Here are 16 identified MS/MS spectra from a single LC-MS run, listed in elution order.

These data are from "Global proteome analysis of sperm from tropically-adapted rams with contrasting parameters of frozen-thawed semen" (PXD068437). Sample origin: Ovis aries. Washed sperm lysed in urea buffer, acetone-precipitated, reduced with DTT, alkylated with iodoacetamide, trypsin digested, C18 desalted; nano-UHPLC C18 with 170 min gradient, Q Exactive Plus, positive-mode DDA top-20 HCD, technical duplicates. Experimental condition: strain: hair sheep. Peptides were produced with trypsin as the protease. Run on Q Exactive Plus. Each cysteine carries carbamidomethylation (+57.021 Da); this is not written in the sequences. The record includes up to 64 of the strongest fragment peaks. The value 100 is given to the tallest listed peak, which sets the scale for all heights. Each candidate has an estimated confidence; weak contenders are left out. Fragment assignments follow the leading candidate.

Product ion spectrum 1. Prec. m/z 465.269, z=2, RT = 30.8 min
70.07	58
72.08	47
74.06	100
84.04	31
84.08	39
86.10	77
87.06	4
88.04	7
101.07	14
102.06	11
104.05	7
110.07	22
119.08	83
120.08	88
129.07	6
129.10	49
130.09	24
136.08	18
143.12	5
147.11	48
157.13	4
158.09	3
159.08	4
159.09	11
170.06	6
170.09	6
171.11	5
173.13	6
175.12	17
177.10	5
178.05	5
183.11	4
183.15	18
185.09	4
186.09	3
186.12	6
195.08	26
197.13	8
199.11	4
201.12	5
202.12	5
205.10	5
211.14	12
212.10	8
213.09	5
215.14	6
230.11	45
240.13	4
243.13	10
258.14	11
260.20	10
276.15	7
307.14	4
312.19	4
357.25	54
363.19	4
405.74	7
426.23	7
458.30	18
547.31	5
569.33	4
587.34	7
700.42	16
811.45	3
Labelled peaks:
mz,ion
147.11,y1
260.20,y2
357.25,y3
458.30,y4
587.34,y5
700.42,y6
230.11,b2
129.10,y1-H2O
130.09,y1-NH3
569.33,y5-H2O
811.45,y7-NH3
405.74,y7-H2O++
212.10,b2-H2O
213.09,b2-NH3
74.06,a1
202.12,a2
171.11,internal-TP-CO
183.15,internal-PL-CO
199.11,internal-TP
211.14,internal-PL
215.14,internal-LE-CO
243.13,internal-LE
312.19,internal-TPL
70.07,imm. P
84.04,imm. E-H2O
84.08,imm. K-NH3
86.10,imm. L/I
101.07,imm. Q
102.06,imm. E
Plausible peptides:
- TQLETPLK 0.99
Intensity explained: 60%
Backbone bonds with an ion: 6 of 7

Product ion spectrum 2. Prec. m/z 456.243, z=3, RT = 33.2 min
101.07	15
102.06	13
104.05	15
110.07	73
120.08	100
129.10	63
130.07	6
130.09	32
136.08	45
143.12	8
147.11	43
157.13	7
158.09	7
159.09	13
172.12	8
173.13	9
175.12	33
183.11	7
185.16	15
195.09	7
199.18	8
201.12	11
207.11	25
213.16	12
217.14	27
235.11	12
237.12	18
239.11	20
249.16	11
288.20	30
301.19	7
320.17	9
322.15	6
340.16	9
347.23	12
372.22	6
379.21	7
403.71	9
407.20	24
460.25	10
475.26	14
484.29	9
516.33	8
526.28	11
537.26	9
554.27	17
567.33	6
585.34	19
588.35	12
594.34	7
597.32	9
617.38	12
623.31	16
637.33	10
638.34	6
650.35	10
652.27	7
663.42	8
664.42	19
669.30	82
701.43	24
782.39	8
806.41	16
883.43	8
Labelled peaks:
mz,ion
147.11,y1
347.23,y3
484.29,y4
585.34,y5
320.17,b2
407.20,b3
554.27,b4
669.30,b5
782.39,b6
883.43,b7
129.10,y1-H2O
130.09,y1-NH3
567.33,y5-H2O
652.27,b5-NH3
379.21,a3
526.28,a4
173.13,internal-TV-CO
183.11,internal-TV-H2O
201.12,internal-TV
207.11,internal-SF-CO
235.11,internal-SF
239.11,internal-TH
322.15,internal-THT-H2O
340.16,internal-THT
110.07,imm. H
120.08,imm. F
136.08,imm. Y
Plausible peptides:
- RYSFDITHTVK 0.99
Intensity explained: 59%
Backbone bonds with an ion: 8 of 10

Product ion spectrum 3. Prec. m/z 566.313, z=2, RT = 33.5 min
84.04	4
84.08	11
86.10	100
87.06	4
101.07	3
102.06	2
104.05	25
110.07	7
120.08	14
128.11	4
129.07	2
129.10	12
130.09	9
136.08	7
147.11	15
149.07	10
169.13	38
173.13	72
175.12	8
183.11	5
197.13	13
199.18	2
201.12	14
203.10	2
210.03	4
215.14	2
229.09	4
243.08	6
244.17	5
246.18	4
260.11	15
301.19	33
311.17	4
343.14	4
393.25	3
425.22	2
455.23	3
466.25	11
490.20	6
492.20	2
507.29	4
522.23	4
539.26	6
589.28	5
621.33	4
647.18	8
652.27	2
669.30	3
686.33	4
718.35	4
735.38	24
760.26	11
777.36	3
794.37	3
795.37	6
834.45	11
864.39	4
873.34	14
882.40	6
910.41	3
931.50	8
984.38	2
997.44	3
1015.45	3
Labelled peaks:
mz,ion
147.11,y1
246.18,y2
393.25,y3
507.29,y4
621.33,y5
311.17,y5++
735.38,y6
834.45,y7
931.50,y8
466.25,y8++
201.12,b2
129.10,y1-H2O
130.09,y1-NH3
718.35,y6-NH3
183.11,b2-H2O
173.13,a2
169.13,internal-PV-CO
197.13,internal-PV
229.09,internal-NN
343.14,internal-NNN
425.22,internal-PVNN
490.20,internal-NNNF
539.26,internal-PVNNN
686.33,internal-PVNNNF
84.08,imm. K-NH3
86.10,imm. L/I
87.06,imm. N
120.08,imm. F
Plausible peptides:
- SIPVNNNFVK 0.99
Intensity explained: 64%
Backbone bonds with an ion: 8 of 9

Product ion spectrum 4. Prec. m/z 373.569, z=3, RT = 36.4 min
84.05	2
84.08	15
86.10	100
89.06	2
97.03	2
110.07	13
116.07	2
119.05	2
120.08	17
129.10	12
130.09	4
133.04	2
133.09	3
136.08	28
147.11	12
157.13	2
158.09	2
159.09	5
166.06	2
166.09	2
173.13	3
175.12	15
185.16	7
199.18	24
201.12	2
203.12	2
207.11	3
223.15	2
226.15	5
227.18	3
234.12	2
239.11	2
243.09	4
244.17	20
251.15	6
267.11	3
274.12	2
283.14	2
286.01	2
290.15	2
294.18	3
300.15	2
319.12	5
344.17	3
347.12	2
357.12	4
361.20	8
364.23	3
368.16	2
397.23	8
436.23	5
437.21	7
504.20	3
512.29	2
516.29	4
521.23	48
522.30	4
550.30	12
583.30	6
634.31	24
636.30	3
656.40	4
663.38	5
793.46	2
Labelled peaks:
mz,ion
147.11,y1
244.17,y2
656.40,y6
793.46,y7
397.23,y7++
129.10,y1-H2O
130.09,y1-NH3
226.15,y2-H2O
185.16,a2
300.15,internal-EGL
364.23,internal-LLH
437.21,internal-LHEG
84.05,imm. E-H2O
84.08,imm. K-NH3
86.10,imm. L/I
110.07,imm. H
Plausible peptides:
- VLLHEGLLPK 0.90
Intensity explained: 42%
Backbone bonds with an ion: 4 of 9
Protein match: Sperm microtubule inner protein 5 (SPMIP5, A0AC11DV96)
Species: Ovis aries

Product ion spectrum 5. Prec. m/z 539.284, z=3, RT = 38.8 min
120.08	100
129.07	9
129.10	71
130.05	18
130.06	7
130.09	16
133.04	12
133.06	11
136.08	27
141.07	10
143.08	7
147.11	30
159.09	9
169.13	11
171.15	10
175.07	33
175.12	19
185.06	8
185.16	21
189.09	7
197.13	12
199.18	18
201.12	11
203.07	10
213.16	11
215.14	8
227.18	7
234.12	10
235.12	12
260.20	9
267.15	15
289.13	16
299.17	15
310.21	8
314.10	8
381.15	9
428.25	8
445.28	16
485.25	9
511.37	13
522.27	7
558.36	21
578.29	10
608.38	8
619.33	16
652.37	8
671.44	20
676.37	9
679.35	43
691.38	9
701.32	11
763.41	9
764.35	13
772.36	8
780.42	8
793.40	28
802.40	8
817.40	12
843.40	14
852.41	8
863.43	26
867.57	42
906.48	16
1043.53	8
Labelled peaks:
mz,ion
147.11,y1
260.20,y2
445.28,y4
558.36,y5
671.44,y6
867.57,y8
203.07,b2
129.10,y1-H2O
130.09,y1-NH3
428.25,y4-NH3
185.06,b2-H2O
314.10,b3-H2O
175.07,a2
299.17,internal-INA
310.21,internal-PVI
485.25,internal-CKPV
608.38,internal-PVIINA
133.04,imm. C(cam)
Plausible peptides:
- DSEECKPVIINALK 0.99
Intensity explained: 34%
Backbone bonds with an ion: 7 of 13
Protein match: Kelch-like protein 10 (JEQ12_002753, A0A6P3EIV1)
Species: Ovis aries

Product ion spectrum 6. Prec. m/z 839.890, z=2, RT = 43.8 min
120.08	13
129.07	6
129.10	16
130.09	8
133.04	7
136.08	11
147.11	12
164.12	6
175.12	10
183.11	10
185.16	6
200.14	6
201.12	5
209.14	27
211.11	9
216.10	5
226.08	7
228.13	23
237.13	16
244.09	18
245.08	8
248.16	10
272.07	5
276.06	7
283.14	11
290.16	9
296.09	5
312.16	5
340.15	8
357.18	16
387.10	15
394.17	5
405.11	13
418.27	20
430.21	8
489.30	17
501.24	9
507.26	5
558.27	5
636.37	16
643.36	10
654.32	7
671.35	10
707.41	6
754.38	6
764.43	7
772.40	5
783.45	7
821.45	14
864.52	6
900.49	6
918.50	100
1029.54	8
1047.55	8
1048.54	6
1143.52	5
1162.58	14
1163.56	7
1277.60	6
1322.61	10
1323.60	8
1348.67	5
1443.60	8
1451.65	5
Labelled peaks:
mz,ion
147.11,y1
248.16,y2
418.27,y4
489.30,y5
636.37,y6
707.41,y7
764.43,y8
821.45,y9
918.50,y10
1047.55,y11
1162.58,y12
1322.61,y13
1451.65,y14
228.13,b2
357.18,b3
129.10,y1-H2O
130.09,y1-NH3
900.49,y10-H2O
1029.54,y11-H2O
211.11,b2-NH3
340.15,b3-NH3
200.14,a2
129.07,internal-GA
216.10,internal-NE-CO
226.08,internal-NE-H2O
244.09,internal-NE
245.08,internal-DE
276.06,internal-CD
283.14,internal-PGGA
387.10,internal-ECD-H2O
405.11,internal-ECD
430.21,internal-PGGAF
501.24,internal-PGGAFA
120.08,imm. F
133.04,imm. C(cam)
Plausible peptides:
- LNECDEPGGAFAGLTK 0.99
Intensity explained: 67%
Backbone bonds with an ion: 13 of 15
Protein match: A-kinase anchor 110kDa C-terminal domain-containing protein (JEQ12_015055, A0A836ALW4)
Species: Ovis aries

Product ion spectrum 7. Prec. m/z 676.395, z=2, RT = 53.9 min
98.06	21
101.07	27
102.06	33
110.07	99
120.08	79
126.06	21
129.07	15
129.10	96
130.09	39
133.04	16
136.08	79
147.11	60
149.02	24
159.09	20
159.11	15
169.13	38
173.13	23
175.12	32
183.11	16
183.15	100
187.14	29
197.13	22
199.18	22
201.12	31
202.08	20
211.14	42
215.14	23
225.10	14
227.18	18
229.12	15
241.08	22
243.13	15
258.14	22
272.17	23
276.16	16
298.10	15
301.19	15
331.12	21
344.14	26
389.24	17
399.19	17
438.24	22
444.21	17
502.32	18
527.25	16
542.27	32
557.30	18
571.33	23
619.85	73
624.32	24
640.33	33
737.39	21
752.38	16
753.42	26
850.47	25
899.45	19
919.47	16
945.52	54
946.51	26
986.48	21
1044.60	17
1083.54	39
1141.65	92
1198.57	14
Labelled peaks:
mz,ion
147.11,y1
276.16,y2
389.24,y3
502.32,y4
945.52,y8
1044.60,y9
1141.65,y10
571.33,y10++
619.85,y11++
211.14,b2
737.39,b7
850.47,b8
129.10,y1-H2O
130.09,y1-NH3
258.14,y2-H2O
183.15,a2
331.12,internal-SDQ
399.19,internal-PVSD
444.21,internal-SDQL
527.25,internal-PVSDQ
640.33,internal-PVSDQL
101.07,imm. Q
102.06,imm. E
Plausible peptides:
- LPPVSDQLLLEK 0.99
Intensity explained: 45%
Backbone bonds with an ion: 9 of 11

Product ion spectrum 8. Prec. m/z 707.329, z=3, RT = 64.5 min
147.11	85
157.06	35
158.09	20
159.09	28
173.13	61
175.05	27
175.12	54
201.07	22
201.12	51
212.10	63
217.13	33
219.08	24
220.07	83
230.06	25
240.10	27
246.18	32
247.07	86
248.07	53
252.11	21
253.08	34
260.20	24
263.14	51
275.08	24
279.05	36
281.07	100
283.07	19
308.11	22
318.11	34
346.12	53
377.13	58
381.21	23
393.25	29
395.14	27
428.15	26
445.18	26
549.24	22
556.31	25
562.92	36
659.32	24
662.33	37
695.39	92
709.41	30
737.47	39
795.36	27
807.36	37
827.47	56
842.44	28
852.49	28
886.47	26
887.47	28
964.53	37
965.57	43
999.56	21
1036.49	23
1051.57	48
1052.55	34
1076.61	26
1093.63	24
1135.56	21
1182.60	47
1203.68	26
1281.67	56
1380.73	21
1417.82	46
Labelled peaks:
mz,ion
147.11,y1
246.18,y2
393.25,y3
556.31,y4
827.47,y7
964.53,y8
1051.57,y9
1182.60,y10
1281.67,y11
1380.73,y12
248.07,b2
395.14,b3
230.06,b2-H2O
377.13,b3-H2O
220.07,a2
346.12,internal-CNA
445.18,internal-CNAV
Plausible peptides:
- CSFCNAVVMSHGTLYFVK 0.99
Intensity explained: 31%
Backbone bonds with an ion: 12 of 17
Probable second peptide in the scan: MDAQQEPNIQLDHLNLLK/3 at m/z 707.36, with b2 247.07, y2 260.20, b3 318.11, y6 737.47, y9 1093.63, y12 1417.82

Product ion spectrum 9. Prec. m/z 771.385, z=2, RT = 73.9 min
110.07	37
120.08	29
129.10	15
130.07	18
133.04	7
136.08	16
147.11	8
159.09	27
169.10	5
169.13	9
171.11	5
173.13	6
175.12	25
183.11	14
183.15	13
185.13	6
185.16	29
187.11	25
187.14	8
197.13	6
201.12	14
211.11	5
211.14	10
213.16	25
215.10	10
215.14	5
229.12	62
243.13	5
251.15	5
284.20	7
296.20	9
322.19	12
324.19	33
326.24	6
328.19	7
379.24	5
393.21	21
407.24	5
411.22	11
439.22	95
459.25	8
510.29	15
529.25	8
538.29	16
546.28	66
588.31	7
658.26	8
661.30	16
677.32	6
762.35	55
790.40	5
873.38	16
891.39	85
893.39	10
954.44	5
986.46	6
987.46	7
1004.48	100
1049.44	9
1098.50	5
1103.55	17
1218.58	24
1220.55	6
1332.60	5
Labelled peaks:
mz,ion
175.12,y1
322.19,y2
459.25,y3
546.28,y4
661.30,y5
762.35,y6
891.39,y7
1004.48,y8
1103.55,y9
1218.58,y10
211.11,b2
324.19,b3
439.22,b4
538.29,b5
873.38,y7-H2O
183.11,a2
296.20,a3
411.22,a4
510.29,a5
185.16,internal-VI-CO
187.11,internal-DV-CO
201.12,internal-ID-CO
213.16,internal-VI
215.10,internal-DV
215.14,internal-LE-CO
229.12,internal-ID
243.13,internal-LE
328.19,internal-VID
110.07,imm. H
120.08,imm. F
Plausible peptides:
- [Gln->pyro-Glu]-QVIDVLETDSHFR 0.99
Intensity explained: 75%
Backbone bonds with an ion: 11 of 12

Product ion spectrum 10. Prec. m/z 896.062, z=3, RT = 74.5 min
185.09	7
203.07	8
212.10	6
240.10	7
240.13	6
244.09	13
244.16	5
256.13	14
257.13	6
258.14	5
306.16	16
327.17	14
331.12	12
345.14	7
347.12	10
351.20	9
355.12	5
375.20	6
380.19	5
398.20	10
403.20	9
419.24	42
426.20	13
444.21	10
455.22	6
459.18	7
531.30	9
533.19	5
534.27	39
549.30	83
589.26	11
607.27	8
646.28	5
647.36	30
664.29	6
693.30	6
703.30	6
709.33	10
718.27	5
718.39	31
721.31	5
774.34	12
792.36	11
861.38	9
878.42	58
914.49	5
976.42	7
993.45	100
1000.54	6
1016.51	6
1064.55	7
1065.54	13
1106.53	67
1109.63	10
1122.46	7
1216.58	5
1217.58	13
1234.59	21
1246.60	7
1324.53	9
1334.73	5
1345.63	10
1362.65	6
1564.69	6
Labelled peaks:
mz,ion
306.16,y2
419.24,y3
534.27,y4
647.36,y5
718.39,y6
878.42,y7
993.45,y8
1106.53,y9
1234.59,y10
1362.65,y11
258.14,b3
444.21,b5
607.27,b6
664.29,b7
721.31,b8
792.36,b9
1324.53,b14
1216.58,y10-H2O
1217.58,y10-NH3
1345.63,y11-NH3
240.13,b3-H2O
426.20,b5-H2O
589.26,b6-H2O
646.28,b7-H2O
703.30,b8-H2O
774.34,b9-H2O
203.07,internal-SD
244.09,internal-DQ
331.12,internal-SDQ
345.14,internal-GTAD
459.18,internal-QSDQ
Plausible peptides:
- VGTADYGGASDQSDQQLDCALDLMR 0.99
Intensity explained: 64%
Backbone bonds with an ion: 16 of 24
Protein match: Capping actin protein of muscle Z-line subunit beta (CAPZB, A0AC11B728)
Species: Ovis aries

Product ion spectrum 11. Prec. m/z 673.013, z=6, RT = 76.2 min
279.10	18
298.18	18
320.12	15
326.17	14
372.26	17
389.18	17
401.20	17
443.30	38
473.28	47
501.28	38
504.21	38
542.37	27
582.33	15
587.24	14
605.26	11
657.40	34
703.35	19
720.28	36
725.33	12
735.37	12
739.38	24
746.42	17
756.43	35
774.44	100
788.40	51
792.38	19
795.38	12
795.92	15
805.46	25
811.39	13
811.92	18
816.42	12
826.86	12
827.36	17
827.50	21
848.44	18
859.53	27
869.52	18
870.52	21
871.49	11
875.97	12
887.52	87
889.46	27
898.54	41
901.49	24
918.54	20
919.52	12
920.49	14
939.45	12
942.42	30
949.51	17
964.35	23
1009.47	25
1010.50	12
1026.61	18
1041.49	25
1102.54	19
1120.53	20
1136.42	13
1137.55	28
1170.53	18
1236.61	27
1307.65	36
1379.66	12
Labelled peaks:
mz,ion
372.26,y3
443.30,y4
542.37,y5
657.40,y6
827.50,y8
898.54,y9
1026.61,y10
582.33,y11++
746.42,y14++
811.92,y15++
875.97,y16++
949.51,y17++
1379.66,y25++
774.44,b8
887.52,b9
756.43,b8-H2O
869.52,b9-H2O
795.38,b15-NH3++
859.53,a9
389.18,internal-PQY
401.20,internal-DTAI
504.21,internal-PQYD
605.26,internal-PQYDT
Plausible peptides:
- KIVSTTSGIPQYDTDEDTAIFKMWAAHQAAVDVAKPK 0.90
Intensity explained: 43%
Backbone bonds with an ion: 15 of 36

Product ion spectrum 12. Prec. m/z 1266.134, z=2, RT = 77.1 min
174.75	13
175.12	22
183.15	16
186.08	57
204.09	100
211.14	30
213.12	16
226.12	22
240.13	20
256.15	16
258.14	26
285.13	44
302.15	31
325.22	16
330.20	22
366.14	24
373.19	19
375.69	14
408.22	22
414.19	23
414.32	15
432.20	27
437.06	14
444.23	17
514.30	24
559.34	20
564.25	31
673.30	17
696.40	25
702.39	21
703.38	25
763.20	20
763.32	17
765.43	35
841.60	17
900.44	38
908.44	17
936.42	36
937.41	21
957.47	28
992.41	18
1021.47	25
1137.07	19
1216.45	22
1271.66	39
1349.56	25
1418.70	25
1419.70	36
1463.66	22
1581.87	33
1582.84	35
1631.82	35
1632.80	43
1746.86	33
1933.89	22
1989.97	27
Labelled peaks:
mz,ion
559.34,y5
696.40,y6
957.47,y8
1271.66,y11
1418.70,y12
1631.82,y14
1746.86,y15
1989.97,y18
900.44,b9
211.14,b2-NH3
1419.70,y12 isotope
Plausible peptides:
- KVNAEGSVDNVFSQVCTHLDALK 0.90
Intensity explained: 23%
Backbone bonds with an ion: 8 of 22
Protein match: Adenylate kinase 1 (AK1, A0AC11BVM3)
Species: Ovis aries

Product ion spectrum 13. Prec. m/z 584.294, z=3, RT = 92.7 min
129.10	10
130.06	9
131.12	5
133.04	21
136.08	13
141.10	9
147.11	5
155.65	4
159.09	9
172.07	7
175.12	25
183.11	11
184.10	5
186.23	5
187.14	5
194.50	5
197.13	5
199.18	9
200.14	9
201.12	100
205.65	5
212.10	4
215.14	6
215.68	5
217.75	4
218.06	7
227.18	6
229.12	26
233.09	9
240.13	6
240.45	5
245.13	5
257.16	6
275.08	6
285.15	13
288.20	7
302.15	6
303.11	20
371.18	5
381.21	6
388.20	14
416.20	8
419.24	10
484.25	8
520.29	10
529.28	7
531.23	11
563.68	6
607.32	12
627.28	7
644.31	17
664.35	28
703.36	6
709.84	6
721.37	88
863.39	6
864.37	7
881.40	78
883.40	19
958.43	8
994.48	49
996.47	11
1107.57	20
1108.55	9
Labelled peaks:
mz,ion
175.12,y1
288.20,y2
419.24,y3
520.29,y4
607.32,y5
664.35,y6
721.37,y7
881.40,y8
994.48,y9
1107.57,y10
229.12,b2
531.23,b5
644.31,b6
703.36,y7-H2O
863.39,y8-H2O
864.37,y8-NH3
627.28,b6-NH3
201.12,a2
172.07,internal-GN
199.18,internal-IL-CO
218.06,internal-CG
227.18,internal-IL
233.09,internal-TM
245.13,internal-LM
275.08,internal-CGG
285.15,internal-GNI
302.15,internal-LMG
303.11,internal-MGN
416.20,internal-LMGN
133.04,imm. C(cam)
Plausible peptides:
- DLMGNILLCGGSTMLR 0.99
Intensity explained: 72%
Backbone bonds with an ion: 12 of 15
Protein match: Actin-like protein 7A (JEQ12_008756, A0A6P3YHC8)
Species: Ovis aries

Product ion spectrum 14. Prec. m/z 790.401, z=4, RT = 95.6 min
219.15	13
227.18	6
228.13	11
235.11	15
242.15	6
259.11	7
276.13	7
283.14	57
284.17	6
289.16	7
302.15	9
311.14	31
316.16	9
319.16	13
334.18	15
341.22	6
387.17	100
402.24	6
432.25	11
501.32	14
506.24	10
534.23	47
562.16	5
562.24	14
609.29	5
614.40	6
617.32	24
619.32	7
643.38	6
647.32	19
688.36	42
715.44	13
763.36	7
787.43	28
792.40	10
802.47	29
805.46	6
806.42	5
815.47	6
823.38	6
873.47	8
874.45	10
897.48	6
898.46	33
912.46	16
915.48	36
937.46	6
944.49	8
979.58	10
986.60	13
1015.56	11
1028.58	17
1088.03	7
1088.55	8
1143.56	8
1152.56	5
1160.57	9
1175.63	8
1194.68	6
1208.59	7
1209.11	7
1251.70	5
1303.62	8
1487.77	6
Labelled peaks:
mz,ion
284.17,y2
873.47,y8
944.49,y9
1015.56,y10
1303.62,y12
1487.77,y14
1088.03,y19++
1208.59,y21++
311.14,b2
1143.56,b19++
283.14,a2
Plausible peptides:
- YFVSFVIQFQFHQALCQAAGHQGPLHK 0.90
Intensity explained: 17%
Backbone bonds with an ion: 9 of 26
Probable second peptide in the scan: KPLVIIAEDVDGEALSTLVLNR/3 at m/z 789.12, with y2 289.16, y3 402.24, y4 501.32, y5 614.40, y6 715.44, y7 802.47, b9 979.58

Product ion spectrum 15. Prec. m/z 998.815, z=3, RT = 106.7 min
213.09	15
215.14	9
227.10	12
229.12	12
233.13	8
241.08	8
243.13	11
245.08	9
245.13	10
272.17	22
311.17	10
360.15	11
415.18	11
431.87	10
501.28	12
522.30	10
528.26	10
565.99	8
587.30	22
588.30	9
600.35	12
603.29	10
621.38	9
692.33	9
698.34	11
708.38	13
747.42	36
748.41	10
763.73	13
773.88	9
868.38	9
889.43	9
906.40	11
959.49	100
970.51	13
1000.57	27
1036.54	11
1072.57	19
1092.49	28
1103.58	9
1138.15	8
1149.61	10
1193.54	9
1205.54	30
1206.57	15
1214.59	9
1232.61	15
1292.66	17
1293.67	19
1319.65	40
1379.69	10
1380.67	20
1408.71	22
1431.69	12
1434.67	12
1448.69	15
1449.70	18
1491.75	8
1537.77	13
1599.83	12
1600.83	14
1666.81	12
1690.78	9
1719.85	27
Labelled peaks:
mz,ion
272.17,y2
501.28,y4
600.35,y5
747.42,y6
959.49,y8
1072.57,y9
1232.61,y10
1319.65,y11
1448.69,y12
1690.78,y14
415.18,b3
528.26,b4
906.40,b7
1092.49,b9
1205.54,b10
603.29,b10++
773.88,b13++
1214.59,y10-H2O
1431.69,y24-H2O++
213.09,internal-PD
215.14,internal-EL-CO
229.12,internal-VE
243.13,internal-EL
360.15,internal-PDF
1449.70,y12 isotope
Plausible peptides:
- NHYLNTYEGLVELESCLPDFVTQPR 0.99
Intensity explained: 50%
Backbone bonds with an ion: 15 of 24

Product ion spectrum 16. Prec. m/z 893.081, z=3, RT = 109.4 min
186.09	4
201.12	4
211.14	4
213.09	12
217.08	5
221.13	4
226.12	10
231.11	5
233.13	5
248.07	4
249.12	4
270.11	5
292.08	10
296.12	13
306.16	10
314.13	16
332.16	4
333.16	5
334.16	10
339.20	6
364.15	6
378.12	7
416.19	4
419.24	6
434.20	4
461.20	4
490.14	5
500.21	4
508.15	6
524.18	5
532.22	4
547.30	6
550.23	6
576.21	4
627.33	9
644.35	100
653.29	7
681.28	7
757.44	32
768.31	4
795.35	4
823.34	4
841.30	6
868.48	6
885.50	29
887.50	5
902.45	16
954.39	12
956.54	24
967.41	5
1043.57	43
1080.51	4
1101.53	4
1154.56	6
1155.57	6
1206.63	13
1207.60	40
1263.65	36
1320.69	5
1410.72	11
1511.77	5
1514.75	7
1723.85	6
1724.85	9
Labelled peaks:
mz,ion
306.16,y2
419.24,y3
547.30,y4
644.35,y5
757.44,y6
885.50,y7
956.54,y8
1043.57,y9
1206.63,y10
1263.65,y11
1410.72,y12
1511.77,y13
1723.85,y15
292.08,b2
508.15,b4
841.30,b6
954.39,b7
627.33,y5-NH3
868.48,y7-NH3
490.14,b4-H2O
211.14,internal-LP
213.09,internal-PD
217.08,internal-SE
221.13,internal-TF-CO
226.12,internal-PQ
231.11,internal-TF-H2O
248.07,internal-CS
249.12,internal-TF
296.12,internal-PDT-H2O
314.13,internal-PDT
334.16,internal-FW
339.20,internal-QLP
364.15,internal-SEF
461.20,internal-PDTF
550.23,internal-SEFW
681.28,internal-PDTFGY
1724.85,y15 isotope
Plausible peptides:
- MCSEFWLPDTFGYSAQLPQIMR 0.99
Intensity explained: 74%
Backbone bonds with an ion: 16 of 21
Protein match: Mannosidase alpha class 2C member 1 (MAN2C1, A0AC11CFF1)
Species: Ovis aries
Probable second peptide in the scan: NAFTVLAMMDYPYATDFVGHLPAHPVQVGCSR/4 at m/z 891.93, with b2 186.09, b3 333.16, b4 434.20, y8 902.45, y11 1207.60, y12 1320.69